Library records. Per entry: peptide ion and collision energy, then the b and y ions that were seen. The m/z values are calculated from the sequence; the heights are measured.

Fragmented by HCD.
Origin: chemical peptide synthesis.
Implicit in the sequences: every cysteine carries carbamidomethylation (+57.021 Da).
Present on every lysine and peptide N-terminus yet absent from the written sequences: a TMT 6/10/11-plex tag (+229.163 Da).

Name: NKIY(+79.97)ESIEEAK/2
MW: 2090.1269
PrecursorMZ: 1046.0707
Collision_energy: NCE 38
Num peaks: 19
344.213 26 b1+
376.276 100 y1+
447.313 87 y2+
576.355 55 y3+
701.471 59 b2+
705.398 38 y4+
758.397 7 b8++
814.555 33 b3+
818.482 16 y5+
822.918 6 b9++
874.468 14 y10++
905.514 25 y6+
1034.557 12 y7+
1186.627 9 b5+
1277.586 9 y8+
1386.743 6 b7+
1390.670 8 y9+
1515.786 9 b8+
1644.829 13 b9+

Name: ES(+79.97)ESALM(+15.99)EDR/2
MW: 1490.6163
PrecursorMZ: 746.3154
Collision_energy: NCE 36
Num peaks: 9
175.119 100 y1+
290.146 48 y2+
359.213 33 b1+
419.188 10 y3+
526.211 5 b2+
655.254 3 b3+
742.286 4 b4+
813.323 6 b5+
926.407 4 b6+

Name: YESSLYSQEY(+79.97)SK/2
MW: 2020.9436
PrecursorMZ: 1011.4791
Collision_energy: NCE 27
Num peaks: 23
376.276 21 y1+
393.234 24 b1+
463.308 16 y2+
522.276 41 b2+
609.308 16 b3+
696.340 17 b4+
706.337 18 y3+
707.329 6 y9++
809.424 30 b5+
815.366 1 y11++
835.380 8 y4+
972.488 100 b6+
1050.471 35 y6+
1059.520 10 b7+
1187.578 6 b8+
1213.534 21 y7+
1316.621 8 b9+
1326.618 6 y8+
1413.650 5 y9+
1500.682 9 y10+
1559.650 2 b10+
1629.725 4 y11+
1646.682 3 b11+

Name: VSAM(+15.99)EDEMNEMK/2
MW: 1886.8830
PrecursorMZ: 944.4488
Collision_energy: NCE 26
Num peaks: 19
329.239 59 b1+
376.276 34 y1+
416.271 22 b2+
487.308 19 b3+
507.316 44 y2+
636.359 14 y3+
750.402 26 y4+
763.386 16 b5+
878.413 63 b6+
881.442 37 y5+
1007.455 19 b7+
1010.485 98 y6+
1125.512 24 y7+
1138.496 19 b8+
1254.554 27 y8+
1381.581 37 b10+
1472.627 18 y10+
1512.622 37 b11+
1559.659 100 y11+

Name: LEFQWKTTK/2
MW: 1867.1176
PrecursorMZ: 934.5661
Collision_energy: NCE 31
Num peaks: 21
343.254 42 b1+
376.276 100 y1+
472.297 66 b2+
477.323 23 y2+
561.358 28 y5++
578.371 52 y3+
619.365 28 b3+
625.387 16 y6++
645.884 13 b6++
696.408 17 b7++
698.921 63 y7++
746.932 26 b8++
747.424 63 b4+
763.443 38 y8++
935.629 67 y4+
1121.708 48 y5+
1249.767 33 y6+
1290.761 38 b6+
1396.835 43 y7+
1492.856 23 b8+
1525.878 32 y8+

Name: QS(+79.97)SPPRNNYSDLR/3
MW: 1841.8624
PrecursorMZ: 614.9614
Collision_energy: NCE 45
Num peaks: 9
175.119 35 y1+
288.203 100 y2+
358.229 10 b1+
403.230 1 y3+
490.262 3 y4+
616.313 2 y10++
653.325 2 y5+
767.368 2 y6+
881.411 3 y7+